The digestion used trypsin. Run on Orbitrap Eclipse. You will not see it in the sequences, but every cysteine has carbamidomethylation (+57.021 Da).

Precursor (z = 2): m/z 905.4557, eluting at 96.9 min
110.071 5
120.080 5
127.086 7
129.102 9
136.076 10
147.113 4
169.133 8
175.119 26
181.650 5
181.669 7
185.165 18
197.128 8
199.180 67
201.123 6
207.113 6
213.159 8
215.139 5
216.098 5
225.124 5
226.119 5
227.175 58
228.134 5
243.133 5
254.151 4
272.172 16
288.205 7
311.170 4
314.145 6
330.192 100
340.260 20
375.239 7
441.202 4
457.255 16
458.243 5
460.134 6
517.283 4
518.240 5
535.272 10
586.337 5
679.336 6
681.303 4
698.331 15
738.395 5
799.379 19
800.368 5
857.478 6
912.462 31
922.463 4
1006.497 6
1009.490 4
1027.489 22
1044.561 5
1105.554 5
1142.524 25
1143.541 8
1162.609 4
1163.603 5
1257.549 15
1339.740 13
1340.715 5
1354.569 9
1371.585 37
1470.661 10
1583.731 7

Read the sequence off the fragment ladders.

The precursor's neutral mass is 1808.897 Da, given m/z 905.4557 and charge 2+.

y series, C-terminal end first, starting from the mass of water plus a proton (19.018):
y1 175.119: +156.101 = R
y2 288.205: +113.086 = L/I
y3 375.239: +87.034 = S
y4 535.272: +160.033 = C(+57.02)
y5 698.331: +163.059 = Y
y6 799.379: +101.048 = T
y7 912.462: +113.083 = L/I
y8 1027.489: +115.027 = D
y9 1142.524: +115.035 = D
y10 1257.549: +115.025 = D
y11 1371.585: +114.036 = N
y12 1470.661: +99.076 = V
y13 1583.731: +113.070 = L/I
From the last y ion to the intact peptide (MH+): 226.17 = tentatively L/I + L/I

b series (read from the N-terminus; start 1.007, a proton):
b2 227.175: +226.168 = tentatively L/I + L/I
b3 340.260: +113.085 = L/I

Partial sequence: [226.168 Da]LVNDDDLTYCSLR. L stands for leucine or isoleucine, which have the same mass.

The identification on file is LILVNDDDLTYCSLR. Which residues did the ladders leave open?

226.168 = LI (calculated 226.168)
Calculated mass 1808.898 Da; observed 1808.897 Da.

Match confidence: 99%
Fragment ions: 199.180: a2 | 227.175: b2 | 1371.585: y11 | 912.462: y7 | 175.119: y1 | 1142.524: y9 | 1027.489: y8 | 340.260: b3 | 799.379: y6 | 185.165: internal LV-CO | 698.331: y5 | 1257.549: y10 | 535.272: y4 | 1470.661: y12 | 136.076: imm(Y) | 1354.569: y11-NH3 | 213.159: internal LV | 197.128: internal LT-H2O | 1583.731: y13 | 288.205: y2 | 375.239: y3 | 201.123: internal SL | 460.134: internal NDDD | 518.240: y4-NH3 | 215.139: internal LT | 681.303: y5-NH3 | 1009.490: y8-H2O